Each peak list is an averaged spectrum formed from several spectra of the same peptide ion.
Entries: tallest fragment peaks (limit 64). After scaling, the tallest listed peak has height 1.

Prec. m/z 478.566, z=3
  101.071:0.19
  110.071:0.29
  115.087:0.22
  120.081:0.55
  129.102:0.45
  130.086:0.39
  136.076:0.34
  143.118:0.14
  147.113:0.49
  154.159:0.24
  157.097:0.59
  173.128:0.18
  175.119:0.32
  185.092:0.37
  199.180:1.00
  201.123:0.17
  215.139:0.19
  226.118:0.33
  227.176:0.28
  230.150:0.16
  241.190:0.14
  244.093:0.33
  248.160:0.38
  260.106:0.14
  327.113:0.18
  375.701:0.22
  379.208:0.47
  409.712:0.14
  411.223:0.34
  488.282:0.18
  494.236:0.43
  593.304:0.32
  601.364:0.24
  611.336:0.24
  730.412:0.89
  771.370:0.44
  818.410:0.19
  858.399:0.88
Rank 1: AGDMQLPQVN[+0.9840]GFR
P(correct): 0.99
Alternatives: none
Modified residues: deamidation on N10; Matched intensity: 23%; Bond coverage: 6 of 12; Protein match: Copper-exporting P-type ATPase (copA, Q59385); Location: 572-584; Taxon: Escherichia coli; Order not shown by the fragments: A1-D3, M4-L6, P7-Q8, G11-F12
Fragment matches: 101.071 (a2) | 120.081 (F immonium) | 175.119 (y1) | 244.093 (b3) | 379.208 (y3) | 409.712 (y7^2) | 494.236 (y4) | 593.304 (y5) | 818.410 (y7)

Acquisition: Species: Escherichia coli. The fragments were produced by HCD.